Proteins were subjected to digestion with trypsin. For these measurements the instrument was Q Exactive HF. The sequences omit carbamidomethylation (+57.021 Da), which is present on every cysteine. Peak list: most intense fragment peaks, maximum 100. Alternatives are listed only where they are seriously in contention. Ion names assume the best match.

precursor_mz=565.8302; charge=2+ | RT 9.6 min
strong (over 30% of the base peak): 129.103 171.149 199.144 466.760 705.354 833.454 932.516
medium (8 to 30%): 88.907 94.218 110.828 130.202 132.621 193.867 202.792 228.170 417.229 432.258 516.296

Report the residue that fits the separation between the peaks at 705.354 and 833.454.
Here the gap is 128.100, a match for lysine (K) with its residue mass of 128.095.

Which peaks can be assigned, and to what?
432.258: y3 +KER; 705.354: y6 +GTD; 833.454: y7 +K; 417.229: y7 2+; 932.516: y8 +V; 466.760: y8 2+; 516.296: y9 2+ +V; 199.144: b2 +VV; 171.149: a2; 228.170: int(VK)

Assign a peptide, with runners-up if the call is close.
VVVKGTDKER, 0.99